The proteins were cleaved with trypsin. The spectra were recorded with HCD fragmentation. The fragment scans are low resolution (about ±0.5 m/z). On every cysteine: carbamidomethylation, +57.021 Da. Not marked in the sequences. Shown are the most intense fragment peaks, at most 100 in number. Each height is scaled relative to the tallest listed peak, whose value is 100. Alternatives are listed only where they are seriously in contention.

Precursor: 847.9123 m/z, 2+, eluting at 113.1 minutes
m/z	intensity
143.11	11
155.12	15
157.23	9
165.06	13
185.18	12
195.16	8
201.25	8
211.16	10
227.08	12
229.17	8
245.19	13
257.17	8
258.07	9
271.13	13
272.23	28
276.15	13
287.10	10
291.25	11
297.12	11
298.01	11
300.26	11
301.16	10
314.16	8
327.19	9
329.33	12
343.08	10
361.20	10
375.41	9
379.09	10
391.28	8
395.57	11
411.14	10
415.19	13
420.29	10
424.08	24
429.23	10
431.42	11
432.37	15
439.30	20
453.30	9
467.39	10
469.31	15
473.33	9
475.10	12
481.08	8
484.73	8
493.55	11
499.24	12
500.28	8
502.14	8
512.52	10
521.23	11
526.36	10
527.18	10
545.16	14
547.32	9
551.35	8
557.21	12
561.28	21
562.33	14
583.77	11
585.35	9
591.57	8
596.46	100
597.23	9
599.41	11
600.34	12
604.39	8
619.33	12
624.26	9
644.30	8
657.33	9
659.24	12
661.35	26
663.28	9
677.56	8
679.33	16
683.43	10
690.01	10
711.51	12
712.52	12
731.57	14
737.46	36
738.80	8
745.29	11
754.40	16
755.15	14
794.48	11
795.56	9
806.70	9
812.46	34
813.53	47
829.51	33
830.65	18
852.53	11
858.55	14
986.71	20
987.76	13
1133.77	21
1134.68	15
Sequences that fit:
* GLEDFFQFDPGAVPR: 99%
Modifications: none; Formula: C79H111N19O23; Monoisotopic mass: 1693.8100 Da; Share of listed intensity explained: 21%; Backbone bonds with an ion: 7 of 14; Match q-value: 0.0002; Protein match: Protein kinase domain-containing protein (DR_2546, Q9RRE6); Location: 599-613; Measured neutral mass: 1693.810 Da; Order not shown by the fragments: G1-E3, P10-R15
Fragment assignments: a2 at 143.11 | y1-H2O at 157.23 | y2 or a3 at 272.23 | b3 at 300.26 | b4 at 415.19 | b5 at 562.33 | y6 at 596.46 | y7 at 711.51 | y8 at 858.55 | y9 at 986.71 | y9 M+1 at 987.76 | y10 at 1133.77 | y10 M+1 at 1134.68